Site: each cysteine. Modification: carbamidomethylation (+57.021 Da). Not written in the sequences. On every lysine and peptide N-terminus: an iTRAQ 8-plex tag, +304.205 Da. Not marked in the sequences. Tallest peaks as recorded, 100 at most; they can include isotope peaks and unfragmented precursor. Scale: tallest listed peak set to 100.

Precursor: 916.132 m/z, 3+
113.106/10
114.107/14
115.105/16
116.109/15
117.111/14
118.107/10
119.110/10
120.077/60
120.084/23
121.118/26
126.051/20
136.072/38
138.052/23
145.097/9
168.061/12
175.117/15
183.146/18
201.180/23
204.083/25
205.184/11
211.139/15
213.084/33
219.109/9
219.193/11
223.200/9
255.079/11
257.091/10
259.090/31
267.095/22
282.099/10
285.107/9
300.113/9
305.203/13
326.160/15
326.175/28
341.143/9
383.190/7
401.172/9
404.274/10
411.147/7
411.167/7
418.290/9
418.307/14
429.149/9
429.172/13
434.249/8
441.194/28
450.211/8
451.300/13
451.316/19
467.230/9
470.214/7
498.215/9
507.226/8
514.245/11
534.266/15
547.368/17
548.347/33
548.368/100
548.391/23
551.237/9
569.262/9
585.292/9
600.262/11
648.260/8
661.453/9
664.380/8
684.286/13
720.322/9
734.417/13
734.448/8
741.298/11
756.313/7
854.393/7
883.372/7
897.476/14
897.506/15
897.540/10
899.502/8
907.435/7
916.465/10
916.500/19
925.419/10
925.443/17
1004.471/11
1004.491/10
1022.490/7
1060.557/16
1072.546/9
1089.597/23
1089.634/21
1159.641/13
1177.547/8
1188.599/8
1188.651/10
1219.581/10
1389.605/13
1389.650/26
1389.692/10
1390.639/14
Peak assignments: 175.117 y1 +R, 219.109 y3^2 +FD, 534.266 y4 +P, 720.322 y6 +GE, 1177.547 y9 +FFY, 1389.605 y11 +PD, 925.443 y15^2, 418.290 b1 +I, 734.448 b5, 897.506 b6 +Y, 1060.557 b7 +Y, 1159.641 b8 +V, 507.226 y8-17^2, 136.072 Imm-Y, 113.106 reporter ion, 114.107 reporter ion, 115.105 reporter ion, 116.109 reporter ion, 117.111 reporter ion, 118.107 reporter ion, 119.110 reporter ion, 121.118 reporter ion
Putative IDs:
1) IATSGYYVVVPDFFYGEPFDR 90%
Mods: only the fixed ones; Formula: C125[13C]7H184N27[15N]O36; Monoisotopic mass: 2745.3633 Da; Explained intensity: 21%; Bonds covered: 11 of 20; Protein match: Dienelactone hydrolase domain-containing protein (Ahy_B01g055833, A0A445AXA6); Species: Arachis hypogaea; Precursor neutral mass: 2745.374 Da; Order not fixed by the main ion series: A2-G5, P11-D12, F13-Y15, G16-E17, F19-D20

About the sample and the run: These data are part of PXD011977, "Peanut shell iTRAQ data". In terms of species, the sample is from Arachis hypogaea. The protein sample was treated with trypsin for digestion. MS/MS acquired on TripleTOF 5600.